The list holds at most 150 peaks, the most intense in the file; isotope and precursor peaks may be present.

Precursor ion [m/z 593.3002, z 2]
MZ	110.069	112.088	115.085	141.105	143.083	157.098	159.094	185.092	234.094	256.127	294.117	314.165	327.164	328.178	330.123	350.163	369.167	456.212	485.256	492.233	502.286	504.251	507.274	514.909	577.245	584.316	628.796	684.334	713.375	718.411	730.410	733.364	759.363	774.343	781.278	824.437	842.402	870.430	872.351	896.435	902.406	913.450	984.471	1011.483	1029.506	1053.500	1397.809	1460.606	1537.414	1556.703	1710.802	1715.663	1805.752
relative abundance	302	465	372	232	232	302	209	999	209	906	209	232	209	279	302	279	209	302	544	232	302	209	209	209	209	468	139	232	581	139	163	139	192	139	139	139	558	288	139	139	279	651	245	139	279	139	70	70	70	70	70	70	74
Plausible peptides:
1. [Acetyl]-AAAAEEVGNRR (0.99)
Mods: acetylation on the N-terminus; Error: -3.3 ppm; Bond coverage: 6 of 10; Measured neutral mass: 1184.586 Da
Assignments: 502.286 is y4 | 730.410 is y6 | 185.092 is b2 | 256.127 is b3 | 327.164 is b4 | 456.212 is b5 | 684.334 is b7 | 1011.483 is b10 | 485.256 is y4-17 | 584.316 is y5-17 | 713.375 is y6-17 | 842.402 is y7-17 | 913.450 is y8-17 | 984.471 is y9-17 | 157.098 is a2 | 115.085 is int. AA-28 | 143.083 is int. AA | 112.088 is imm R-17

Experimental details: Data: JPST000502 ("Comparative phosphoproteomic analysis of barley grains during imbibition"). Recorded for this sample: organism: Hordeum vulgare; strain: Golden Promise; material: embryo; extract: phosphopeptide enrichment (HAMMOC, titania). The digest was prepared with trypsin. Mass spectrometer used: TripleTOF 5600.